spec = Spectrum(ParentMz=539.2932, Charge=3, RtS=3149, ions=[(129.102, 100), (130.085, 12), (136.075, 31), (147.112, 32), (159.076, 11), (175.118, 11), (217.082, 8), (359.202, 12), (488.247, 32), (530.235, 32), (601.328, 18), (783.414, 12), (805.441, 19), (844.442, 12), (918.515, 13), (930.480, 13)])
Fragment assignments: y1 +R = 175.118 | y3 +SP = 359.202 | y4 +E = 488.247 | y5 +I = 601.328 | y7 +DK = 844.442
Peptide: KLASSGEVDKIESPR (90%)
PTMs: none
Molecular formula: C68H118N20O25
Theoretical neutral mass: 1614.8577 Da
Bonds covered: 5 of 14
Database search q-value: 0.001
Protein: Protein SPA2 (SPA2, P23201)
Observed mass: 1614.858 Da
Order taken from the database: K1-V8, D9-K10, S13-P14

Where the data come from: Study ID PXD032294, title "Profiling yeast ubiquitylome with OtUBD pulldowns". The material is from Saccharomyces cerevisiae. The study tests an affinity resin built from a high-affinity ubiquitin-binding domain (OtUBD) for enriching ubiquitylated proteins from budding yeast lysates. One experiment compares OtUBD resin with a control resin under native and denaturing lysis. A second compares OtUBD-enriched ubiquitylomes of wild-type yeast with E3 ligase deletion strains (bre1Δ, pib1Δ) by label-free quantitation. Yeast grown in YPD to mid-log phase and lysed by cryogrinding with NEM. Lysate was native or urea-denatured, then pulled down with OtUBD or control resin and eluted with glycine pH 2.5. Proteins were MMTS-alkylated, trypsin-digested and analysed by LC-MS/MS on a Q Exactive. Experimental condition: material: whole cell lysate, affinity pulldown eluate; medium: YPD; time: mid-exponential phase. Proteins were proteolysed with trypsin. Which instrument? Q Exactive.